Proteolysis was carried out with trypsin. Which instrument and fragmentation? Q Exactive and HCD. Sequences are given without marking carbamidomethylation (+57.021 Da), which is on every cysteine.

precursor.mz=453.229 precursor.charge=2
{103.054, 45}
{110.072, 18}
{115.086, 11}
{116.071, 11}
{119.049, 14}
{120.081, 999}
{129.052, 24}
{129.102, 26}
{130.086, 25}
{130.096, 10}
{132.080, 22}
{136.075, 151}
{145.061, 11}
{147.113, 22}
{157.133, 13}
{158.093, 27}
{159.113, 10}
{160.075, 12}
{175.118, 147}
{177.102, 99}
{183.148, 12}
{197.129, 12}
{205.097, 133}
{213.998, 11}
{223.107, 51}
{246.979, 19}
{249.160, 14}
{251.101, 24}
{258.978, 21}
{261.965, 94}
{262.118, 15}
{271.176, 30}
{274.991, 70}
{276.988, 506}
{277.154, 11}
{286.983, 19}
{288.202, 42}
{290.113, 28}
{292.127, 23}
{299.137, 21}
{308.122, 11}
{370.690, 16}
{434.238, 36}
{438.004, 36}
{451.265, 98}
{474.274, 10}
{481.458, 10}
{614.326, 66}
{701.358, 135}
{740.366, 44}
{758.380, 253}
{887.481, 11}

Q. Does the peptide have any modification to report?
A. No reportable modification.

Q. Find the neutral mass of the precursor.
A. Take the m/z, subtract 1.00728, multiply what remains by 2, and you get 904.443 Da.

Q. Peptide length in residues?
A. Peptide length = 7 residues.

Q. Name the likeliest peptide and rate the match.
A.
  FGSYYLR | 0.99

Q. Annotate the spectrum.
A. 175.118 y1, 288.202 y2, 451.265 y3, 614.326 y4, 701.358 y5, 758.380 y6, 205.097 b2, 292.127 b3, 158.093 y1-NH3, 271.176 y2-NH3, 434.238 y3-NH3, 740.366 y6-H2O, 370.690 y6-H2O^2, 177.102 a2, 145.061 internal-GS, 223.107 internal-SY-CO, 249.160 internal-YL-CO, 251.101 internal-SY, 277.154 internal-YL, 290.113 internal-GSY-H2O, 308.122 internal-GSY, 120.081 Imm-F, 136.075 Imm-Y

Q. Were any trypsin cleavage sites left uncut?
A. No missed cleavages.